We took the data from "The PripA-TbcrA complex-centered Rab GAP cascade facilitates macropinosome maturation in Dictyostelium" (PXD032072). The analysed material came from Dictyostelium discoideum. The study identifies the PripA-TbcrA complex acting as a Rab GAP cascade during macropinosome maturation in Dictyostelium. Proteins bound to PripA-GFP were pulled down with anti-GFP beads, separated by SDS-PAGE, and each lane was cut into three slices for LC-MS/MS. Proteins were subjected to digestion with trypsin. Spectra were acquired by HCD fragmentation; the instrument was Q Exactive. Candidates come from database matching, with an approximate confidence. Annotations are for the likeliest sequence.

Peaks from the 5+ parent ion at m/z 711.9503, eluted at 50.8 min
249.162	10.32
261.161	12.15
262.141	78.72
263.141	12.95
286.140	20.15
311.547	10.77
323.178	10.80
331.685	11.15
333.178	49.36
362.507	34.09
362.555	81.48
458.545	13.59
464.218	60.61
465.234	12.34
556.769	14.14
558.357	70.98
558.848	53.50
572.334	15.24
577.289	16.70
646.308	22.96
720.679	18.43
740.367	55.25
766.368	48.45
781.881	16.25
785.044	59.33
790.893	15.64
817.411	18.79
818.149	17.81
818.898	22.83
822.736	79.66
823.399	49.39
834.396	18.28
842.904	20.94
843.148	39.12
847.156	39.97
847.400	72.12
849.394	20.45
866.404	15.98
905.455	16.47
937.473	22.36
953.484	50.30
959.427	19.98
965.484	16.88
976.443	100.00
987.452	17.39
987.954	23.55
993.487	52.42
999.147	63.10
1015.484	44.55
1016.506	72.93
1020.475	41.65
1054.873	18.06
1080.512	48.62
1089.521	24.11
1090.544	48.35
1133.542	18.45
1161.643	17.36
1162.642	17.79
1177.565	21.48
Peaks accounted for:
y2	262.141
y3	333.178
y4	464.218
y6	740.367
y8	953.484
y9	1090.544
y10	1177.565
y11(2+)	646.308
y14(2+)	866.404
y16(2+)	987.452
y17(2+)	1080.512
y17(3+)	720.679
y18(3+)	766.368
y25(3+)	999.147
b3	286.140
b9	976.443
b10	1089.521
b21(3+)	822.736
b9-17	959.427
internal VY	263.141
y16(2+) 13C	987.954
Call: GIDFKEDGNILGHK[Carboxymethyl]LEYNYNSHNVYIMADK
Confidence: 0.70
Observed mass: 3554.715 Da